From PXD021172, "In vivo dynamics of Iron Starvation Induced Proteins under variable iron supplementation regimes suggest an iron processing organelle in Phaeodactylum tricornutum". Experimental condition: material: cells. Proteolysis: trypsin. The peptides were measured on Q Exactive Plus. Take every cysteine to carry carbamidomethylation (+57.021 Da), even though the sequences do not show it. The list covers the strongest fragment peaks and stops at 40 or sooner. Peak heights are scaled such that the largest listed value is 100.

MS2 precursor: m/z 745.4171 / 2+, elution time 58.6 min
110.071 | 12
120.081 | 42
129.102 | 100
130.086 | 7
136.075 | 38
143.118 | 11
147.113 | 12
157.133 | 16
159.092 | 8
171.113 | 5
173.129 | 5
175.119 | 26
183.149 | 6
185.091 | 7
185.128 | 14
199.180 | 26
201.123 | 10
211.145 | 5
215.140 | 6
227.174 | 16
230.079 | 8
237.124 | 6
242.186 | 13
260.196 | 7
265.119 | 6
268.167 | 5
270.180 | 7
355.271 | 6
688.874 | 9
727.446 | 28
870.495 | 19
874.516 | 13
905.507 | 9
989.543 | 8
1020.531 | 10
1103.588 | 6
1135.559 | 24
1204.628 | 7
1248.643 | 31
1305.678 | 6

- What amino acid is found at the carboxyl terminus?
  R (arginine).

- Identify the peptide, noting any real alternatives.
  IKIDDEELVLFR, probability 99%

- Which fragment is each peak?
  - y1, 175.119
- y7, 905.507
- y8, 1020.531
- y9, 1135.559
- y10, 1248.643
- y11^2+, 688.874
- b2, 242.186
- b3, 355.271
- Imm-F, 120.081

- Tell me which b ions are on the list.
  b2 and b3.

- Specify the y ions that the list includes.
  y1, y7, y8, y9, y10 and y11.

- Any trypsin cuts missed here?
  n = 1; after K2.

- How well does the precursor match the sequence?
  Calculation gives m/z 745.4167, hence an error of +0.6 ppm.